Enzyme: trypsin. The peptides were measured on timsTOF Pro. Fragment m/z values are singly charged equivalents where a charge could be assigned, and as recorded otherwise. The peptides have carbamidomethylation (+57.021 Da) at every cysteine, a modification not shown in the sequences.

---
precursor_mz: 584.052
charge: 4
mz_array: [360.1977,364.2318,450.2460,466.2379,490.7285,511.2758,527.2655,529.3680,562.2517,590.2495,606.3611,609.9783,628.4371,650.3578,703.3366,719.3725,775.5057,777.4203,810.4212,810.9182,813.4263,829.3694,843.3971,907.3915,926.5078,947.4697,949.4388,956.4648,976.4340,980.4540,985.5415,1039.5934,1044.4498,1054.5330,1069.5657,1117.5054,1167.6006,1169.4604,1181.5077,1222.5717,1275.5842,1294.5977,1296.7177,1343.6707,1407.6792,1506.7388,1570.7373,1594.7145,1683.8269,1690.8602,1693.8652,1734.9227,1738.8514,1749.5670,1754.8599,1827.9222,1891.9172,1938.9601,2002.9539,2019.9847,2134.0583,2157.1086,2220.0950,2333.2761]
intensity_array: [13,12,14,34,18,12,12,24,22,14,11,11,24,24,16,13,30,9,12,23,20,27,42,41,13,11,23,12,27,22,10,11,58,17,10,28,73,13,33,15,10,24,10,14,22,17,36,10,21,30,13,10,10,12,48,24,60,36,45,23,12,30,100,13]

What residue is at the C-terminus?
Arginine (R)

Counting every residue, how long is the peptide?
Peptide length = 20 residues.

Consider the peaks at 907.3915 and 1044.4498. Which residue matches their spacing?
A difference of 137.0583 is observed; it matches histidine (H), residue mass 137.0589.

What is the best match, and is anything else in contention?
ISLQHALYLLHHGM(ox)LDDANR
Probability: 0.99

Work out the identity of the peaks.
360.1977: y3, 364.2318: int. LLH, 450.2460: int. LQHA, 466.2379: int. SLQH, 590.2495: y5, 650.3578: b6, 703.3366: y6, 843.3971: y8-CH4SO, 907.3915: y8, 926.5078: b8, 980.4540: y9-CH4SO, 1039.5934: b9, 1044.4498: y9, 1117.5054: y10-CH4SO, 1181.5077: y10, 1294.5977: y11, 1343.6707: y12-CH4SO, 1407.6792: y12, 1506.7388: y13-CH4SO, 1570.7373: y13, 1683.8269: y14, 1690.8602: y15-CH4SO, 1754.8599: y15, 1827.9222: y16-CH4SO, 1891.9172: y16, 2002.9539: y17-NH3, 2019.9847: y17, 2220.0950: y19